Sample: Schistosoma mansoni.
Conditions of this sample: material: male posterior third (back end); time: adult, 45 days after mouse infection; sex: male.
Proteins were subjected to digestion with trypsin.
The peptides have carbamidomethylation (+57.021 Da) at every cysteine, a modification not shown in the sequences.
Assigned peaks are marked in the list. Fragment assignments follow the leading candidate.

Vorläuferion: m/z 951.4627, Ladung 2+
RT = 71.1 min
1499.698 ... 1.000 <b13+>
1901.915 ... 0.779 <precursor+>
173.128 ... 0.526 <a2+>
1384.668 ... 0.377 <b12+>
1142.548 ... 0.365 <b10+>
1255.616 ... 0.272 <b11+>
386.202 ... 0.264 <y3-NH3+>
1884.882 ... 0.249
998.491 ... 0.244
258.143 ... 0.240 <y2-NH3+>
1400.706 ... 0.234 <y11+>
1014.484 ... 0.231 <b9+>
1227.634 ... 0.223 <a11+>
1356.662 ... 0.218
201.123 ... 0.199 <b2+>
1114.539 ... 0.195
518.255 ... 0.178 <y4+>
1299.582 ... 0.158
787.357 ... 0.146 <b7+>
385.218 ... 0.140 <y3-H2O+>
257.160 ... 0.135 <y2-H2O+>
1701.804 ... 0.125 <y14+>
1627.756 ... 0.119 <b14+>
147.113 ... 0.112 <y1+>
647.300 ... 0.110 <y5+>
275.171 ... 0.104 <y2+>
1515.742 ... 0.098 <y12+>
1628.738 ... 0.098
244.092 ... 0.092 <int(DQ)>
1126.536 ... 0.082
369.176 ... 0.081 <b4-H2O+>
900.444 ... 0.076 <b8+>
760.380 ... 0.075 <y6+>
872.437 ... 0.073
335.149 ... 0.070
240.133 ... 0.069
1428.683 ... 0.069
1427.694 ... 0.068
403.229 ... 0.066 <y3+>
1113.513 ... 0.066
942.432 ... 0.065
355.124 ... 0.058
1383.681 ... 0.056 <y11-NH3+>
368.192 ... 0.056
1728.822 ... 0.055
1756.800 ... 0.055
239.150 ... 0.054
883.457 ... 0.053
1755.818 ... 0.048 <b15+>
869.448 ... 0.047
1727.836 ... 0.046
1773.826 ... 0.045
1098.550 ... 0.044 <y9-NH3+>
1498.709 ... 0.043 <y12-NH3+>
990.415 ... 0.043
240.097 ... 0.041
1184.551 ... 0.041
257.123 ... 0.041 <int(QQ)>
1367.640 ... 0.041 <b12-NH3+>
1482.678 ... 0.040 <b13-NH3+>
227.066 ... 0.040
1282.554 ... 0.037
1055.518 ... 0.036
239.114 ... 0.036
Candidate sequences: {"SIADDERLNQLEDQQK": "near certain"}
Modified residues: none
Chemical formula: C77H128N24O32
Calculated monoisotopic mass: 1900.9126 Da
Mass error: -0.9 ppm
Matched intensity: 73%
Cleavages seen: 12 of 15
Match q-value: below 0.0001
Neutral mass: 1900.911 Da
Stretches of unproven order: S1-I2, A3-D4, E6-R7